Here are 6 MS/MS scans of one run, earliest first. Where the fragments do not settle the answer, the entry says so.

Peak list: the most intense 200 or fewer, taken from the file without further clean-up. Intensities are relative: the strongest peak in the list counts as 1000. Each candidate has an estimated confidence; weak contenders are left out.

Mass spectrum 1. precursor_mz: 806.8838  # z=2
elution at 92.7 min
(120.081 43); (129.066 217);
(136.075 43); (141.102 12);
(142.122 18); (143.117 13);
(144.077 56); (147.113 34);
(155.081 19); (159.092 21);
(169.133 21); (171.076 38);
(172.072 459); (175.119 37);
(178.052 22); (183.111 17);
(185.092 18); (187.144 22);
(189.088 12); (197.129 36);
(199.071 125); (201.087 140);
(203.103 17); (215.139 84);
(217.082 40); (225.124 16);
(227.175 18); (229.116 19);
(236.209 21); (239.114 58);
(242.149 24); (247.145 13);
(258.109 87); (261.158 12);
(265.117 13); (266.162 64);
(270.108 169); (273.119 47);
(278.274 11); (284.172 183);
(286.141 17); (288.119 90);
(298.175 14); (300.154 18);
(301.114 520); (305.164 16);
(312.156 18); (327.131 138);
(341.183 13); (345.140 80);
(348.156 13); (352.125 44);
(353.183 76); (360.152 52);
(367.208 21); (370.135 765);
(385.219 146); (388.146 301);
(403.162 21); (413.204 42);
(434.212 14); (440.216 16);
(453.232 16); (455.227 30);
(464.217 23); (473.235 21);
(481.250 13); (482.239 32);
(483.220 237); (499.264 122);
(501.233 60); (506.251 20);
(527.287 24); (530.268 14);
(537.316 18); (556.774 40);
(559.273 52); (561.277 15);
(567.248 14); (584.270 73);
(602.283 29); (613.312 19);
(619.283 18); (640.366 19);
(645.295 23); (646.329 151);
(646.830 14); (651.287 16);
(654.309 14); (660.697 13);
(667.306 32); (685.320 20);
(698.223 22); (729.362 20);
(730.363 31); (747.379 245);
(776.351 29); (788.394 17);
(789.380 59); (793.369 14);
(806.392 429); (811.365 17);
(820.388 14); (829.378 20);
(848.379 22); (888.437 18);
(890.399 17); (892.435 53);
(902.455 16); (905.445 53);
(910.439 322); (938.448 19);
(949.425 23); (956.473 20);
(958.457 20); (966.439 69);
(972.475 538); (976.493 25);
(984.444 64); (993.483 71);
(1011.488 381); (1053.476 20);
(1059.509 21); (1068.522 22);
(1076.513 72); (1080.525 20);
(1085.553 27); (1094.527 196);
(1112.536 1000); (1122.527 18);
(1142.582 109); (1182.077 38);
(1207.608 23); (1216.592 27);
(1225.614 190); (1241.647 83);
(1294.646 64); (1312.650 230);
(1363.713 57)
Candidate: [+43.0058]-GAESITTYTFNTHK (probable)
Mods: carbamylation on the N-terminus | Backbone bonds with an ion: 12 of 13 | From protein: Centromere protein V (Cenpv, D4A9A3) | Residues: 172-185 | Order taken from the database: G1-A2
Fragment annotation:
120.081,imm. F
136.075,imm. Y
144.077,a2
147.113,y1
172.072,b2
185.092,internal TT-H2O
187.144,internal IT-CO
189.088,internal ES-CO
197.129,internal IT-H2O
199.071,internal ES-H2O
201.087,internal AE
203.103,internal TT
215.139,internal IT
217.082,internal ES
239.114,internal TH
265.117,internal TY
266.162,y2-H2O
270.108,internal AES-H2O
273.119,a3
284.172,y2
288.119,internal AES
301.114,b3
360.152,a4
367.208,y3-H2O
370.135,b4-H2O
385.219,y3
388.146,b4
464.217,internal TFNT
473.235,a5
481.250,y4-H2O
482.239,y4-NH3
483.220,b5-H2O
499.264,y4
501.233,b5
506.251,y8++
556.774,y9++
584.270,b6-H2O
602.283,b6
613.312,y10++
646.329,y5
685.320,b7-H2O
729.362,y6-H2O
747.379,y6
848.379,b8-H2O
892.435,y7-H2O
910.439,y7
949.425,b9-H2O
993.483,y8-H2O
1011.488,y8
1094.527,y9-H2O
1112.536,y9
1207.608,y10-H2O
1225.614,y10
1294.646,y11-H2O
1312.650,y11

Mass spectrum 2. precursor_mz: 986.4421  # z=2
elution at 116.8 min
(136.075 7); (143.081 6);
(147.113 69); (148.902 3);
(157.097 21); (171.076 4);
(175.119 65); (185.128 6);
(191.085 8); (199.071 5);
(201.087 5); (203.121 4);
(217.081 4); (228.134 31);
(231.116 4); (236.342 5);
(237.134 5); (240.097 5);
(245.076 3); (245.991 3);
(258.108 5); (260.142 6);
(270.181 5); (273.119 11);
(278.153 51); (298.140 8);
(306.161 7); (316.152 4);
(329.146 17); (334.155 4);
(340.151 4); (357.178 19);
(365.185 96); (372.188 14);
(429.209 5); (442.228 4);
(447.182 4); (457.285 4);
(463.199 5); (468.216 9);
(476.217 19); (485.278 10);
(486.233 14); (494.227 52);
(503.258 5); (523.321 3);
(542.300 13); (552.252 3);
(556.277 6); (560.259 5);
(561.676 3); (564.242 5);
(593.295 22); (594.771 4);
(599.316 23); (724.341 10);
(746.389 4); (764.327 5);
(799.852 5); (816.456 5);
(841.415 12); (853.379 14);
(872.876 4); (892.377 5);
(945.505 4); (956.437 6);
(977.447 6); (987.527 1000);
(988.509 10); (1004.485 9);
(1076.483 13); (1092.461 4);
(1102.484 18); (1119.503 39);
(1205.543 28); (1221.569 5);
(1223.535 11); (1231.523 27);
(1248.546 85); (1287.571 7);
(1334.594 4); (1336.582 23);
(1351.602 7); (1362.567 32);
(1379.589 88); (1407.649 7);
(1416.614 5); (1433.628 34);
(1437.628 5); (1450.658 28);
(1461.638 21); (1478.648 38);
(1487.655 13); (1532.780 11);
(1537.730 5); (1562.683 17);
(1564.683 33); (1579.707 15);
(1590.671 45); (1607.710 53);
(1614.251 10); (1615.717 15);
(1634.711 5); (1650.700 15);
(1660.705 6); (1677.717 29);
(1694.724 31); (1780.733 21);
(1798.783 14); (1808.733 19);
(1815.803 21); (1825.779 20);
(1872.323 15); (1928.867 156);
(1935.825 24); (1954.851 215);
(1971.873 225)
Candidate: [+43.0058]-LAEQAERYDEMVESMK (likely)
Fragment annotation:
136.075,imm. Y
147.113,y1
157.097,b1
199.071,internal ES-H2O
201.087,internal AE
203.121,internal MV-CO
217.081,internal ES
228.134,b2
231.116,internal MV
240.097,internal EQ-H2O
245.076,internal DE
258.108,internal EQ
260.142,y2-H2O
278.153,y2
298.140,internal VES-H2O
316.152,internal VES
329.146,internal AEQ
357.178,b3
365.185,y3
468.216,b4-NH3
476.217,y4-H2O
494.227,y4
556.277,b5
560.259,b9++
564.242,internal ERYD
593.295,y5
724.341,y6
799.852,y13-NH3++
841.415,b7
853.379,y7
872.876,y14++
977.447,precursor-H2O++
1004.485,b8
1102.484,b9-NH3
1119.503,b9
1231.523,b10-NH3
1248.546,b10
1287.571,y10
1351.602,a11
1362.567,b11-NH3
1379.589,b11
1416.614,y11
1450.658,a12
1461.638,b12-NH3
1478.648,b12
1487.655,y12
1579.707,a13
1590.671,b13-NH3
1607.710,b13
1615.717,y13
1677.717,b14-NH3
1694.724,b14
1798.783,y15-NH3
1808.733,b15-NH3
1815.803,y15
1825.779,b15
1971.873,precursor

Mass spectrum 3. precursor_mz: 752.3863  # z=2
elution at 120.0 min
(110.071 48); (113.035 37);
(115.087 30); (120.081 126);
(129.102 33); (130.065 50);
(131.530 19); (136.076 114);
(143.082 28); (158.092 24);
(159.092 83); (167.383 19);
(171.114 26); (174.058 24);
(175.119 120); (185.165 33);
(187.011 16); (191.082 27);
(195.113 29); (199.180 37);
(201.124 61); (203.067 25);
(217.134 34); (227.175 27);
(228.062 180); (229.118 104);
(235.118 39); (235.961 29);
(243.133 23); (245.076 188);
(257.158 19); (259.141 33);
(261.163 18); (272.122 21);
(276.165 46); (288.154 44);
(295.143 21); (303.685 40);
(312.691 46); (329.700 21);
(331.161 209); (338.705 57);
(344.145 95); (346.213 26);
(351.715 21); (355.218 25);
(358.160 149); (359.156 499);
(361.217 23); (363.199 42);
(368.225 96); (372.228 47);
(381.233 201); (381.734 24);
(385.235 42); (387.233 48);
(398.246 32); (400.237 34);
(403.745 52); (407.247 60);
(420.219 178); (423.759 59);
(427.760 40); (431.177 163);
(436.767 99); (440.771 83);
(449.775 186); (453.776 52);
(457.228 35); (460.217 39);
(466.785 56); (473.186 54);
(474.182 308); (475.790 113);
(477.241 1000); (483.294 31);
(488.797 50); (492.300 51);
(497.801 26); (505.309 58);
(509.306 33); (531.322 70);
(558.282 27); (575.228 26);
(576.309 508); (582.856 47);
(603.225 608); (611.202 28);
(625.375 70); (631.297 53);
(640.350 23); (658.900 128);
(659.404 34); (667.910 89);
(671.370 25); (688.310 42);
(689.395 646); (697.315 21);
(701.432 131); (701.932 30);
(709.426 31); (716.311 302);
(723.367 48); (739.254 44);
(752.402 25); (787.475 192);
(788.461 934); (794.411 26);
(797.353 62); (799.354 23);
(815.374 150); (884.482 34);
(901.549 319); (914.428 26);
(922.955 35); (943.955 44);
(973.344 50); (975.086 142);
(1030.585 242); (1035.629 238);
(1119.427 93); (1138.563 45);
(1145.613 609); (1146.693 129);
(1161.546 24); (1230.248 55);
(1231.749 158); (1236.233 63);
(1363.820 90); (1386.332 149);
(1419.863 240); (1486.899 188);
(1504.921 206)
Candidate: [+43.0058]-SDIDEIVLVGGSTR (probable)
Mods: carbamylation on the N-terminus | Backbone bonds with an ion: 11 of 13 | From protein: Endoplasmic reticulum chaperone BiP (Hspa5, P06761) | Residues: 354-367 | Order taken from the database: S1-I3
Fragment annotation:
158.092,y1-NH3
175.119,y1
201.124,internal DI-CO
228.062,b2-H2O
229.118,internal DI
243.133,internal EI
245.076,internal DE
259.141,y2-NH3
276.165,y2
331.161,a3
344.145,internal DID
358.160,internal IDE
359.156,b3
363.199,y3
420.219,y4
457.228,internal DEIV
460.217,y5-NH3
473.186,internal DIDE
474.182,b4
477.241,y5
575.228,a5
576.309,y6
603.225,b5
688.310,a6
689.395,y7
716.311,b6
788.461,y8
815.374,b7
901.549,y9
1030.585,y10
1145.613,y11

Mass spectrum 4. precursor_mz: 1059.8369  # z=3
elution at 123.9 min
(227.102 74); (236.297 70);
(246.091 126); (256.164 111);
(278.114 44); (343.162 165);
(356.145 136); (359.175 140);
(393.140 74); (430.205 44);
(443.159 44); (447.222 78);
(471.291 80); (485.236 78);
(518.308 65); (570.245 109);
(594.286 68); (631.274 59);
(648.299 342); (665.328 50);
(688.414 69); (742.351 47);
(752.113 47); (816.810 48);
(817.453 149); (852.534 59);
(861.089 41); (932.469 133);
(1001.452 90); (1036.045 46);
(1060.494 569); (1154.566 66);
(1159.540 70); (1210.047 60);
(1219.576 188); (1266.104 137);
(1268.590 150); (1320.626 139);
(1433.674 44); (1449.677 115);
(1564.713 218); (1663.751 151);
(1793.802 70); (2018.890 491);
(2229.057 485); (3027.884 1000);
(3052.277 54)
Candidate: [+43.0058]-VLDNYLTSPLPEEVDETSAEDEGISQRK (likely)
Fragment annotation:
227.102,internal PE
256.164,b2
278.114,internal NY
343.162,internal LDN
356.145,internal PEE
393.140,internal DNY
485.236,b4
518.308,y4
631.274,b5-NH3
648.299,b5
688.414,y6
817.453,y7
932.469,y8
1001.452,y18-NH3++
1219.576,y11
1320.626,y12
1449.677,y13
1564.713,y14
1663.751,y15
2018.890,y18
2229.057,y20

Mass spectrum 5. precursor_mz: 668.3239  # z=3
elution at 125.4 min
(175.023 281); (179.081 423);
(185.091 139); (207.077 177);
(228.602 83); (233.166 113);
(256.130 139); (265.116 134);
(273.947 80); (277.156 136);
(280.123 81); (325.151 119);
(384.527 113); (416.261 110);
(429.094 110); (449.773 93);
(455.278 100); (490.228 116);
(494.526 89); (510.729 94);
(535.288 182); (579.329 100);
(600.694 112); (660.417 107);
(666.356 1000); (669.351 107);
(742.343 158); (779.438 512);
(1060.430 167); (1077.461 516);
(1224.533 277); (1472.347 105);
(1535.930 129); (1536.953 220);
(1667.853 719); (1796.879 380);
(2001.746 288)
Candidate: [+43.0058]-YEGGRELNDFISYLQR (unlikely)
Fragment annotation:
179.081,a1
207.077,b1
277.156,internal YL
416.261,y3
490.228,internal LNDF
579.329,y4
666.356,y5
779.438,y6
1060.430,b9-NH3
1077.461,b9
1224.533,b10
1667.853,y14
1796.879,y15

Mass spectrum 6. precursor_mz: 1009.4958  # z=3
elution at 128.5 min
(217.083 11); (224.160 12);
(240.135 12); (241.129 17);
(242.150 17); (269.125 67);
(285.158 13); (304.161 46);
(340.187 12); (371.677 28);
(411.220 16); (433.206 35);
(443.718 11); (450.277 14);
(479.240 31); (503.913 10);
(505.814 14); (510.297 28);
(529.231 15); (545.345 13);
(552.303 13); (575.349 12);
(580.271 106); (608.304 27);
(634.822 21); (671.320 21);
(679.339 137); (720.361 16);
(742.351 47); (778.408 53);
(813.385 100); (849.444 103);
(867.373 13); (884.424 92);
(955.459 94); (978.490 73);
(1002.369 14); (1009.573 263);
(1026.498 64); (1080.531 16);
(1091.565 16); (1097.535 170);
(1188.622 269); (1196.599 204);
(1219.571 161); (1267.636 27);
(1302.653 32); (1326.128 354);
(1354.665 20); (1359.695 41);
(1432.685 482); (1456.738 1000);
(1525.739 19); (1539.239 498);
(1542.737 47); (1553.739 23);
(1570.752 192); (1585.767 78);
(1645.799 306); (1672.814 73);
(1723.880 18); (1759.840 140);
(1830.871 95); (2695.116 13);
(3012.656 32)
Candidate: no peptide assigned

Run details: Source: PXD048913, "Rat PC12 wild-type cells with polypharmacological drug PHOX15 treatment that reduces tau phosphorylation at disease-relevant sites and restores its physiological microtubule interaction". Organism(s): Rattus norvegicus. Proteins were proteolysed with trypsin. Acquisition was done on Q Exactive.